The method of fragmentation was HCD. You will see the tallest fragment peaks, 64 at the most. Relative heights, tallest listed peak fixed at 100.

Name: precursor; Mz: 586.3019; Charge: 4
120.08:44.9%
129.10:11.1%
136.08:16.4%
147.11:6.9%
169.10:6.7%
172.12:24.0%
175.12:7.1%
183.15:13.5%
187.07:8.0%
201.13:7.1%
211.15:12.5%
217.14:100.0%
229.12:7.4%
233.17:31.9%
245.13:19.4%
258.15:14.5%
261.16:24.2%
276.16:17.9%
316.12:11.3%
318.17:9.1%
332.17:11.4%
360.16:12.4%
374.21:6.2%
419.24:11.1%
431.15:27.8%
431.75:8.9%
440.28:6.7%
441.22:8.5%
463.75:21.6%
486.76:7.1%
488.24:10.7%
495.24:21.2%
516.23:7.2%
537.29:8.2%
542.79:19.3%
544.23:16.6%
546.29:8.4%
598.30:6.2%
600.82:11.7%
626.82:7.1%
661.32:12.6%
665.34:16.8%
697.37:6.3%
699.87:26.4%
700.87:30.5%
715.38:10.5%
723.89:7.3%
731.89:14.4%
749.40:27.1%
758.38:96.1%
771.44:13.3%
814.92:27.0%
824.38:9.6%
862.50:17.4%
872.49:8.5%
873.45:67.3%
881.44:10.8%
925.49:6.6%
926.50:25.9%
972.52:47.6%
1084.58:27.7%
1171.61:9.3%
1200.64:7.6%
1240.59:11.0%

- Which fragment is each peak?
  y1 (147.11), y2 (276.16), y4 (488.24), y6 (715.38), y8 (873.45), y9 (972.52), y9²⁺ (486.76), y11 (1200.64), y11²⁺ (600.82), y12²⁺ (665.34), y13²⁺ (700.87), y14²⁺ (758.38), y15²⁺ (814.92), b2 (229.12), y1-H2O (129.10), y2-H2O (258.15), b6-NH3 (697.37), b11-NH3 (1240.59), a2 (201.13), prec²⁺ (1171.61), int(DAE) (316.12), int(DAED) (431.15)

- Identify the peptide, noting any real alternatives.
  LDIPKM(ox)LDAEDIVGTARPDEK - 90%